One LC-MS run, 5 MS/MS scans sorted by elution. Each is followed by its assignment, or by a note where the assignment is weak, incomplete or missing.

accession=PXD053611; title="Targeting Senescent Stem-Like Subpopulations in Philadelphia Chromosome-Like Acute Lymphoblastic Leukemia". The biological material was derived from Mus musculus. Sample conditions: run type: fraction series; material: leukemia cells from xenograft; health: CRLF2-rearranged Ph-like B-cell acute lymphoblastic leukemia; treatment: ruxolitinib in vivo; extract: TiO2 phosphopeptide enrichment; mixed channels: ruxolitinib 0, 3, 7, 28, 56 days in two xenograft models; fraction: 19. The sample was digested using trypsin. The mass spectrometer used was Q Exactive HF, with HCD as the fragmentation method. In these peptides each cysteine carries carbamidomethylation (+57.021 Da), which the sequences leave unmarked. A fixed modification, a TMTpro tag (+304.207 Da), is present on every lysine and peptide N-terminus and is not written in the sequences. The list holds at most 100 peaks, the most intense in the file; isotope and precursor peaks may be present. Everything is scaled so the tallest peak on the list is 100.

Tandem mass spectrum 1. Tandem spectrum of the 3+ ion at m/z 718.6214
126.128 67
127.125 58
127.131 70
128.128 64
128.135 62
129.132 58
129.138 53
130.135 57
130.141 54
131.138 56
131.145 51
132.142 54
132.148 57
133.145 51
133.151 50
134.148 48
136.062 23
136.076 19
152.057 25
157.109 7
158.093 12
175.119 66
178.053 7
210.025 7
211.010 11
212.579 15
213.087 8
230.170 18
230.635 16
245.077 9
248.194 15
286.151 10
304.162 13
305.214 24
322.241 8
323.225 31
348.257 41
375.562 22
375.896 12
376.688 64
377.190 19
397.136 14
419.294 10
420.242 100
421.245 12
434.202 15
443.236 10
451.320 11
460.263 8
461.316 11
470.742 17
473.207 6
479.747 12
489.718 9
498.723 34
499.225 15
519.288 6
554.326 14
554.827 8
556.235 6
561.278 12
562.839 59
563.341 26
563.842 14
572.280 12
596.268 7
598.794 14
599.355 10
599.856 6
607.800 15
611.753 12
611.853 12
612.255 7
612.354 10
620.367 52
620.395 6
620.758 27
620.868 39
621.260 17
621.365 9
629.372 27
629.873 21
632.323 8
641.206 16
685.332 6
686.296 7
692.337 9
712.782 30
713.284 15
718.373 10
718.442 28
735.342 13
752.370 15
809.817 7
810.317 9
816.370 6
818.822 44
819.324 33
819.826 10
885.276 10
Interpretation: DPDS[Phospho]DEDEDYERER
Confidence: near certain, 99%
Organism: Mus musculus | Measured neutral mass: 2152.842 Da
Assigned peaks: 175.12 y1+; 304.16 y2+; 460.26 y3+; 230.64 y3++; 752.37 y5+; 376.69 y5++; 434.20 y6++; 498.72 y7++; 556.24 y8++; 620.76 y9++; 420.24 b1+; 632.32 b3+; 157.11 y1-H2O+; 158.09 y1-NH3+; 286.15 y2-H2O+; 443.24 y3-NH3+; 572.28 y4-NH3+; 735.34 y5-NH3+; 489.72 y7-H2O++; 611.75 y9-H2O++; 712.78 y11-H3PO4++; 818.82 y13-H3PO4++; 816.37 b5-H3PO4+; 213.09 PD internal; 245.08 DE internal; 136.08 imm Y; 305.21 whole tag; 126.13 reporter ion; 127.13 reporter ion; 127.13 reporter ion; 128.13 reporter ion; 128.14 reporter ion; 129.13 reporter ion; 129.14 reporter ion; 130.14 reporter ion; 130.14 reporter ion; 131.14 reporter ion; 131.15 reporter ion; 132.14 reporter ion; 132.15 reporter ion; 133.15 reporter ion; 133.15 reporter ion; 134.15 reporter ion; 377.19 y5++ isotope; 421.25 b1+ isotope; 499.23 y7++ isotope; 612.26 y9-H2O++ isotope; 621.26 y9++ isotope; 713.28 y11-H3PO4++ isotope; 819.32 y13-H3PO4++ isotope; 819.83 y13-H3PO4++ 2nd isotope

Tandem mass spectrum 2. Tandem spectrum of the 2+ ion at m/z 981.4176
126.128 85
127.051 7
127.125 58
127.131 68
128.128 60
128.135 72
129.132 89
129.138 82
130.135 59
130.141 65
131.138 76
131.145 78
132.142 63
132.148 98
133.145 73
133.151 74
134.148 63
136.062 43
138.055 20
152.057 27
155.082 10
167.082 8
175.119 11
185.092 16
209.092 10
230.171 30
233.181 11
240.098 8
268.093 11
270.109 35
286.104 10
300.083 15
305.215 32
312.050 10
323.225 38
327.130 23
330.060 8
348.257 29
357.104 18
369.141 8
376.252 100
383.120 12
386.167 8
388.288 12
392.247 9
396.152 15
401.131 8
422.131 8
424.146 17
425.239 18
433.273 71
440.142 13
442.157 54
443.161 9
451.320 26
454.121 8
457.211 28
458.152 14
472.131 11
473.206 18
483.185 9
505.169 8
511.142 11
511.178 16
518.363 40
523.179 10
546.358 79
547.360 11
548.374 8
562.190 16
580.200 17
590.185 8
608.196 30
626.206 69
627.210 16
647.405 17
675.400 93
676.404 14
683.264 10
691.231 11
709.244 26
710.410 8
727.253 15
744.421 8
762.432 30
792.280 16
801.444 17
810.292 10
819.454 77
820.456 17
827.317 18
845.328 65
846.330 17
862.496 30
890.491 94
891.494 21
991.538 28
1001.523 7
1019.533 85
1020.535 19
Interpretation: unassigned
Measured neutral mass: 1960.821 Da

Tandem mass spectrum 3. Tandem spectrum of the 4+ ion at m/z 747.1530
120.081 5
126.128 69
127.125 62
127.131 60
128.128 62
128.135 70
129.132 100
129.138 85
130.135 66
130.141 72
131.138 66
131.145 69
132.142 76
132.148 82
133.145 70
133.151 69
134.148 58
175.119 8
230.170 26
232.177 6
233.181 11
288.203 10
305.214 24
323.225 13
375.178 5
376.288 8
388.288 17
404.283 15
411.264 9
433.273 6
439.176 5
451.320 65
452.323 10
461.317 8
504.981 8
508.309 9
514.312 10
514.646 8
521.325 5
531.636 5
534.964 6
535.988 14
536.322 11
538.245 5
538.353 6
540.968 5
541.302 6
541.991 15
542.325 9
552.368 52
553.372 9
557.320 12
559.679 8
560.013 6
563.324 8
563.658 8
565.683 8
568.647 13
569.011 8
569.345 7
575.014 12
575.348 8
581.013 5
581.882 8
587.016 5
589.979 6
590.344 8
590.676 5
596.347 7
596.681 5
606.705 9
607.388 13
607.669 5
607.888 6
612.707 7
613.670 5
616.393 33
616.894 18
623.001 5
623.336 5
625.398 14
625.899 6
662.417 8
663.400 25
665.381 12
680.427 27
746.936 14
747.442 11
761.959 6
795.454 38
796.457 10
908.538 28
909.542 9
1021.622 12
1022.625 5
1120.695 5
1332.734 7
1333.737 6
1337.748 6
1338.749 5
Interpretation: RISS[Phospho]KS[Phospho]PGHM[Oxidation]VILN[Deamidated]QTK
Confidence: very likely, 90%
Organism: Mus musculus | Measured neutral mass: 2984.583 Da
Assigned peaks: 451.32 y1+; 552.37 y2+; 680.43 y3+; 795.45 y4+; 908.54 y5+; 1021.62 y6+; 1120.70 y7+; 461.32 b1+; 662.42 y3-H2O+; 663.40 y3-NH3+; 581.88 b5-H3PO4++; 665.38 b6-H3PO4++; 439.18 PGHM[Oxidation] internal; 538.25 PGHM[Oxidation]V internal; 305.21 whole tag; 126.13 reporter ion; 127.13 reporter ion; 127.13 reporter ion; 128.13 reporter ion; 128.14 reporter ion; 129.13 reporter ion; 129.14 reporter ion; 130.14 reporter ion; 130.14 reporter ion; 131.14 reporter ion; 131.15 reporter ion; 132.14 reporter ion; 132.15 reporter ion; 133.15 reporter ion; 133.15 reporter ion; 134.15 reporter ion; 452.32 y1+ isotope; 553.37 y2+ isotope; 796.46 y4+ isotope; 909.54 y5+ isotope; 1022.63 y6+ isotope

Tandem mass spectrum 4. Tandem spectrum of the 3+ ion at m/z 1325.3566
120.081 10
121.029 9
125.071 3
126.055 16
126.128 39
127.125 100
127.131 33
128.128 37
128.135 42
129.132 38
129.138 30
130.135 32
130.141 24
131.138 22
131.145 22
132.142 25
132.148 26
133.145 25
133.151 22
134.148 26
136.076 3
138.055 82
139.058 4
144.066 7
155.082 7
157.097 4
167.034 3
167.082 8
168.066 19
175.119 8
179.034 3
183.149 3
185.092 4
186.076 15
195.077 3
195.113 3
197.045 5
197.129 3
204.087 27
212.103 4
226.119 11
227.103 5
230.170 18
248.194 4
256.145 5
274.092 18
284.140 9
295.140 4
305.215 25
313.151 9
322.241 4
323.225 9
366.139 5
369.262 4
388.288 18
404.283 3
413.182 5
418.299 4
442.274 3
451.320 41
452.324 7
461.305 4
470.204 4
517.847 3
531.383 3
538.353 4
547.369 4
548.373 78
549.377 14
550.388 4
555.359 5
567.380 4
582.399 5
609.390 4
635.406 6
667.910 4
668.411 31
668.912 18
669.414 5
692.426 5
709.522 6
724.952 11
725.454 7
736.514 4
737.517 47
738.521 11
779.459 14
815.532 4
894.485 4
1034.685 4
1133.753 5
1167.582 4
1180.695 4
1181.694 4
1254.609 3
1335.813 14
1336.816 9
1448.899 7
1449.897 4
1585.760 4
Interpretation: KPSLVSDLPWEGASPQ[Deamidated]SPSFSGSEDSGSPK
Confidence: toss-up, 50%
Other contenders: KPSLVSDLPWEGASPQSPSFSGSEDSGSPK as its M+1 isotope, long shot, 35%
A deamidated peptide is hard to tell from a heavier isotope of the unmodified one.
Organism: Mus musculus | Measured neutral mass: 3973.048 Da
Assigned peaks under the best match: 451.32 y1+; 548.37 y2+; 635.41 y3+; 692.43 y4+; 779.46 y5+; 894.49 y6+; 1167.58 y9+; 1254.61 y10+; 1585.76 y13+; 737.52 b1+; 369.26 b1++; 461.31 b3++; 1034.69 b4+; 517.85 b4++; 1133.75 b5+; 567.38 b5++; 1335.81 b7+; 668.41 b7++; 1448.90 b8+; 724.95 b8++; 709.52 a1+; 313.15 GASP internal; 413.18 PWE internal; 470.20 PWEG internal; 120.08 imm F; 305.22 whole tag; 126.13 reporter ion; 127.13 reporter ion; 127.13 reporter ion; 128.13 reporter ion; 128.14 reporter ion; 129.13 reporter ion; 129.14 reporter ion; 130.14 reporter ion; 130.14 reporter ion; 131.14 reporter ion; 131.15 reporter ion; 132.14 reporter ion; 132.15 reporter ion; 133.15 reporter ion; 133.15 reporter ion; 134.15 reporter ion; 452.32 y1+ isotope; 549.38 y2+ isotope; 668.91 b7++ isotope; 669.41 b7++ 2nd isotope; 725.45 b8++ isotope; 738.52 b1+ isotope; 1336.82 b7+ isotope; 1449.90 b8+ isotope

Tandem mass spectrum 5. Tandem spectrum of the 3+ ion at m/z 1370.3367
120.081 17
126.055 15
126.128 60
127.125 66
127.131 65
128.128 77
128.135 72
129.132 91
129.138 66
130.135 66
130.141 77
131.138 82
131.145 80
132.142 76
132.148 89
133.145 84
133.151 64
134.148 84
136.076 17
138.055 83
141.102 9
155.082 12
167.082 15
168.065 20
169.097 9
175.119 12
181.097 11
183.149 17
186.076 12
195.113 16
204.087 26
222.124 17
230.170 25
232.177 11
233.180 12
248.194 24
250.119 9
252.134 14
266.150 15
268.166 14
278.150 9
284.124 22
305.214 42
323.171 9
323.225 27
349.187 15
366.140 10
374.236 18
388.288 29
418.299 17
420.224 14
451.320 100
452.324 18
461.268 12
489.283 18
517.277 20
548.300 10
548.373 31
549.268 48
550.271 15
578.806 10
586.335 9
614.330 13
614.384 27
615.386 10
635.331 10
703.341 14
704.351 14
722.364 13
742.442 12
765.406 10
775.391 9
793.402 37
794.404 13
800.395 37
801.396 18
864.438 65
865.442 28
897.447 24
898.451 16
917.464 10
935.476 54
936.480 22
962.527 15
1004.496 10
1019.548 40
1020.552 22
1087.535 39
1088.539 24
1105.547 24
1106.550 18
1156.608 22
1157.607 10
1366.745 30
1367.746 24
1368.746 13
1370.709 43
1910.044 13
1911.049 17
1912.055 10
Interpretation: SS[Phospho]SSSAAAST[Phospho]PPPGPPAPADPLGYLPLHGGYQYK as its M+2 isotope
Confidence: long shot, 30%
Other contenders: SSS[Phospho]SSAAAST[Phospho]PPPGPPAPADPLGYLPLHGGYQYK as its M+2 isotope, long shot, 25%; SSSS[Phospho]SAAAST[Phospho]PPPGPPAPADPLGYLPLHGGYQYK as its M+2 isotope, long shot, 20%; SSSSS[Phospho]AAAST[Phospho]PPPGPPAPADPLGYLPLHGGYQYK as its M+2 isotope, long shot, 10%; other, long shot, 15%
Localization is not certain.
Measured neutral mass: 4107.988 Da (M+2 peak)
Assigned peaks under the best match: 451.32 y1+; 614.38 y2+; 742.44 y3+; 962.53 y5+; 1019.55 y6+; 1156.61 y7+; 578.81 y7++; 1366.75 y9+; 1910.04 y14+; 461.27 b2-H3PO4+; 548.30 b3-H3PO4+; 635.33 b4-H3PO4+; 722.36 b5-H3PO4+; 793.40 b6-H3PO4+; 864.44 b7-H3PO4+; 935.48 b8-H3PO4+; 252.13 PPG internal; 266.15 PPA internal; 268.17 PLG internal; 284.12 PAD internal; 323.17 GPPA internal; 349.19 PPPG internal; 420.22 PGPPA internal; 517.28 PPGPPA internal; 549.27 PPAPAD internal; 136.08 imm Y; 305.21 whole tag; 126.13 reporter ion; 127.13 reporter ion; 127.13 reporter ion; 128.13 reporter ion; 128.14 reporter ion; 129.13 reporter ion; 129.14 reporter ion; 130.14 reporter ion; 130.14 reporter ion; 131.14 reporter ion; 131.15 reporter ion; 132.14 reporter ion; 132.15 reporter ion; 133.15 reporter ion; 133.15 reporter ion; 134.15 reporter ion; 452.32 y1+ isotope; 550.27 PPAPAD internal isotope; 615.39 y2+ isotope; 794.40 b6-H3PO4+ isotope; 865.44 b7-H3PO4+ isotope; 936.48 b8-H3PO4+ isotope; 1020.55 y6+ isotope; 1157.61 y7+ isotope; 1367.75 y9+ isotope; 1368.75 y9+ 2nd isotope; 1911.05 y14+ isotope; 1912.06 y14+ 2nd isotope